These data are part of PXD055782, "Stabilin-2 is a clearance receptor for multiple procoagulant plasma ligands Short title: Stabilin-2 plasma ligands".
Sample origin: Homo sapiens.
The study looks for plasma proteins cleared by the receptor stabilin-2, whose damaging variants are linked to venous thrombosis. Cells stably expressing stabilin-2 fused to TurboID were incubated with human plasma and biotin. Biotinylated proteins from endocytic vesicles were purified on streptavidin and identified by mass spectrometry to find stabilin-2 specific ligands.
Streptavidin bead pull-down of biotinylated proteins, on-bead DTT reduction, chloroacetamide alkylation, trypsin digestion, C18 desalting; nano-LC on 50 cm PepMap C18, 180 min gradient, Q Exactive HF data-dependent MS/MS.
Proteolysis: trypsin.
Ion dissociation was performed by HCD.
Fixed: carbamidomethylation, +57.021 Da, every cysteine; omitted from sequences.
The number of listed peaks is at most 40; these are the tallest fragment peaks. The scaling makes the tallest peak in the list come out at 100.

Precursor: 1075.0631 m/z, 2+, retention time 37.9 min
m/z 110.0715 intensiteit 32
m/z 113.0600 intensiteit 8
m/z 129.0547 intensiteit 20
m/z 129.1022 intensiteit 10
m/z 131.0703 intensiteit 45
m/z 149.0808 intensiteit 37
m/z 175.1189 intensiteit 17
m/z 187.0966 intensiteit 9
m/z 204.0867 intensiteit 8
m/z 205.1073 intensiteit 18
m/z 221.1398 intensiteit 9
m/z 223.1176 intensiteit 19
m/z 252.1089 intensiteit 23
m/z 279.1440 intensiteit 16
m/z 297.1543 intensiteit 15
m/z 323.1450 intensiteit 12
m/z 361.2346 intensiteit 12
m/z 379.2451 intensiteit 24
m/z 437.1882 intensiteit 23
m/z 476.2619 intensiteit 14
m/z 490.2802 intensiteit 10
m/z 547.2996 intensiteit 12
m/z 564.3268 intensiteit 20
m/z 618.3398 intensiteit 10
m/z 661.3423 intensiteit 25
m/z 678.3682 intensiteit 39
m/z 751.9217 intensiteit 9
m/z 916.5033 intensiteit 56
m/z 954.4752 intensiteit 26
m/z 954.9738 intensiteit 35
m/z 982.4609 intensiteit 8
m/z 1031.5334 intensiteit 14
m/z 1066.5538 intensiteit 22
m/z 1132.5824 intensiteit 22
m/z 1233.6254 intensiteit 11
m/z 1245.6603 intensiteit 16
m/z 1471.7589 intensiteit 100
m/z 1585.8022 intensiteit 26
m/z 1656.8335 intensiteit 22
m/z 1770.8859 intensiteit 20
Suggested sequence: KIHNANPELTDGQIQAMLR 99%
Calculated monoisotopic mass: 2148.1110 Da
Explained intensity: 74%
Backbone bonds with an ion: 12 of 18
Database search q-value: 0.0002
From protein: Acetyl-CoA carboxylase 1 (ACACA, Q13085)
Species: Homo sapiens
Measured neutral mass: 2148.112 Da
Fragment annotation:
y13	1471.7589
y8	916.5033
b6	678.3682
y17++ 13C	954.9738
imm H	110.0715
y14	1585.8022
y17++	954.4752
b6-NH3	661.3423
b3	379.2451
internal HN	252.1089
internal HNAN	437.1882
y15	1656.8335
precursor-NH3++	1066.5538
y10	1132.5824
y16	1770.8859
b5	564.3268
y1	175.1189
y11	1245.6603
y9	1031.5334
b4-NH3	476.2619
internal HNA	323.1450
b3-H2O	361.2346
b5-NH3	547.2996
b11	1233.6254
y4	490.2802
y5	618.3398